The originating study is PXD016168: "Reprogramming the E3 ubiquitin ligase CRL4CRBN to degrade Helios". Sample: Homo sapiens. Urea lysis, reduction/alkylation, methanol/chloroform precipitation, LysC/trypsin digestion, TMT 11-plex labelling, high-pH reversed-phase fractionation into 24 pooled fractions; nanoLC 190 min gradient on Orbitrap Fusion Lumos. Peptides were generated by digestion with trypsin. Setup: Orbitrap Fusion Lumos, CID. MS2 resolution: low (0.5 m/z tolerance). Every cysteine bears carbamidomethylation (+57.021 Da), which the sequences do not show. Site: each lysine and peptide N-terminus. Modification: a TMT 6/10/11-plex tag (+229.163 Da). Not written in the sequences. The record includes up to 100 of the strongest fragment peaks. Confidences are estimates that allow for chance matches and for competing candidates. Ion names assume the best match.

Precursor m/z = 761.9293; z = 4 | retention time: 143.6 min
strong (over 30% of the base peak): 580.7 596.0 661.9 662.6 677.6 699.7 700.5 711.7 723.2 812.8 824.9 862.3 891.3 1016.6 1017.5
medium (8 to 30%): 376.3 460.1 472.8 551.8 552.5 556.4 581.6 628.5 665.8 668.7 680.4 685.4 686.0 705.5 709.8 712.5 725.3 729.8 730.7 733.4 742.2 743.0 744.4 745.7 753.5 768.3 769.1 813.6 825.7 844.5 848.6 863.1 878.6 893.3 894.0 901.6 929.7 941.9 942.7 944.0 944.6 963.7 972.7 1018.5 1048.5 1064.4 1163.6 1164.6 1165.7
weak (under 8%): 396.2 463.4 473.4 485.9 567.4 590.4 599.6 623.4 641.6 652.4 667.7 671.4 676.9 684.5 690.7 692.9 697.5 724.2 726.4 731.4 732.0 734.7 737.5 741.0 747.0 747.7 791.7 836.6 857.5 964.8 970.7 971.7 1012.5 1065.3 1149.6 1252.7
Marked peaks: y1 (376.3); y2 (733.4); y5++ (460.1); y8++ (580.7); y9++ (661.9); y10++ (711.7); y11++ (768.3); y12++ (824.9); y13++ (893.3); y13+++ (596.0); y14++ (941.9); b3 (556.4); b4 (684.5); b5 (844.5); b7 (1016.6); b8 (1163.6); b10++ (699.7); b12++ (812.8); b13++ (862.3); b14++ (944.0); b6 or y5-NH3 (901.6)
Leading candidate: NLVQCGDFPHLLVYGPSGAGKK - 0.99
Precursor error: -0.2 ppm
Matched intensity: 39%
Organism: Homo sapiens
Observed mass: 3043.688 Da
Residues whose order the peaks leave open: N1-V3, G6-D7, G15-S17, G18-G20